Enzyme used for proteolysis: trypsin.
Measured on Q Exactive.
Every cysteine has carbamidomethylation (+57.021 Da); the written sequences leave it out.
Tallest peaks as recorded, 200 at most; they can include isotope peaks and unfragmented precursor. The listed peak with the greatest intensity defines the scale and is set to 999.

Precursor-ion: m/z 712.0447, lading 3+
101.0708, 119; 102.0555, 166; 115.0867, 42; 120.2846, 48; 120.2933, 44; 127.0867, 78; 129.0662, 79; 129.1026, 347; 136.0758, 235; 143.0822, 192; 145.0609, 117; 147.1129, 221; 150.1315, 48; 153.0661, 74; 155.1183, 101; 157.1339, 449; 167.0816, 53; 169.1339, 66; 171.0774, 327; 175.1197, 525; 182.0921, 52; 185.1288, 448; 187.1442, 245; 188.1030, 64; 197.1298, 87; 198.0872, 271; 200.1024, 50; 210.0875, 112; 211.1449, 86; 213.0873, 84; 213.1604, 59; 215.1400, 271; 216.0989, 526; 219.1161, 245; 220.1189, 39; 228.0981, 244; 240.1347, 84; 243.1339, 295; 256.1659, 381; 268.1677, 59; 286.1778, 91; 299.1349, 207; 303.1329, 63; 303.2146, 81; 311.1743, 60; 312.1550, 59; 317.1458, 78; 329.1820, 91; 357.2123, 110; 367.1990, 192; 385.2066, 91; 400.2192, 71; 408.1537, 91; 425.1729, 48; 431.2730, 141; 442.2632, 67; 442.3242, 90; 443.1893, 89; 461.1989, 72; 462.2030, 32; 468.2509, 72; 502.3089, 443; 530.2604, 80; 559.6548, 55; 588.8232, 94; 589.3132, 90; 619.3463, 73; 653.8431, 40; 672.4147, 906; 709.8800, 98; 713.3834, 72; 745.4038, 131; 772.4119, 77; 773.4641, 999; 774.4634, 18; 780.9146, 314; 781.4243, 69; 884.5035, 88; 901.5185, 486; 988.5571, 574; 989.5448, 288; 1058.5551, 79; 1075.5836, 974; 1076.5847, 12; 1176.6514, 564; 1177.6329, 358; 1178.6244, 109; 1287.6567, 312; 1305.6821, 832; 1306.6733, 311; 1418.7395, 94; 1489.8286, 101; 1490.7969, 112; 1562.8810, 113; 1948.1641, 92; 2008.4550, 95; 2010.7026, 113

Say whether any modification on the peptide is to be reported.
No modifications to list.

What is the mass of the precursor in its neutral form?
2133.112 Da, obtained as 3 × (m/z − 1.00728).

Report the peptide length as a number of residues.
It contains 21 residues.

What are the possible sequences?
GSTNTIAAIETSSQTGLAQKR, probability 99%

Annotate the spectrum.
175.12,y1
303.21,y2
431.27,y3
502.31,y4
672.41,y6
773.46,y7
901.52,y8
988.56,y9
1075.58,y10
1176.65,y11
588.82,y11++
1305.68,y12
1418.74,y13
709.88,y13++
745.40,y14++
780.91,y15++
145.06,b2
461.20,b5
884.50,y8-NH3
442.26,y8-H2O++
1058.56,y10-NH3
1287.66,y12-H2O
772.41,y15-NH3++
228.10,b3-H2O
443.19,b5-H2O
115.09,int AA-CO
143.08,int AA
157.13,int IA-CO
185.13,int IA
187.14,int TI-CO
188.10,int TN-CO
197.13,int TI-H2O
198.09,int TN-H2O
200.10,int AQ
215.14,int TI
216.10,int TN
243.13,int IE
256.17,int IAA
268.17,int TIA-H2O
286.18,int TIA
299.13,int TNT-H2O
303.13,int STN
311.17,int NTI-H2O
317.15,int TNT
329.18,int NTI
357.21,int TIAA
385.21,int AAIE
400.22,int NTIA
101.07,immonium Q
102.06,immonium E
462.20,b5 iso1
774.46,y7 iso1
1076.58,y10 iso1